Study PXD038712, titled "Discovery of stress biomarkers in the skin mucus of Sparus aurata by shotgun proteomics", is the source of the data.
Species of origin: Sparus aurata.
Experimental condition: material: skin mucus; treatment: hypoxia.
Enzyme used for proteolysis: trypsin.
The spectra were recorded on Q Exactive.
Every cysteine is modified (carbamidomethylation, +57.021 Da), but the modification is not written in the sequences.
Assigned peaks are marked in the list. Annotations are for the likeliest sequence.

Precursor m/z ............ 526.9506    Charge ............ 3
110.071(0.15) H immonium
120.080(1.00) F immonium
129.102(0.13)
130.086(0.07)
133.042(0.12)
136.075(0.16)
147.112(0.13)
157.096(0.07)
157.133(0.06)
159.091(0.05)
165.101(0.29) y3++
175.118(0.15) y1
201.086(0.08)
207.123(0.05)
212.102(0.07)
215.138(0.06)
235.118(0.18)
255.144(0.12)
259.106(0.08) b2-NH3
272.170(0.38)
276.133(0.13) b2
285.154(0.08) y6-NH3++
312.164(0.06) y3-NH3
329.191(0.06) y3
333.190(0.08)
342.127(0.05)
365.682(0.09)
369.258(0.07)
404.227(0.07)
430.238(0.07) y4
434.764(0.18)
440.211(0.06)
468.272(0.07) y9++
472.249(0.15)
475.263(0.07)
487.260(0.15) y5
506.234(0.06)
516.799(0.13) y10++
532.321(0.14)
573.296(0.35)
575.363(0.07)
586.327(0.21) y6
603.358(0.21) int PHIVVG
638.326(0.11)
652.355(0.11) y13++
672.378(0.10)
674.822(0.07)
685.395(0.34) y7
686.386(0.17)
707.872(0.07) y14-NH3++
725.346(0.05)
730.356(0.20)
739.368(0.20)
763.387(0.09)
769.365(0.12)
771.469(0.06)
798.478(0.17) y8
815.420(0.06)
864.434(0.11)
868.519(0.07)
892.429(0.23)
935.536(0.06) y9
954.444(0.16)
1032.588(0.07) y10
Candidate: FQAEAPHIVVGTPGR [near certain, 99%]
Mods: none; Calculated monoisotopic mass: 1577.8314 Da; Error: -0.9 ppm; Intensity explained: 42%; Bonds covered: 10 of 14; Protein: RNA helicase (EIF4A2, A0A671UPT4); Stretches of unproven order: F1-Q2, A3-A5, P13-G14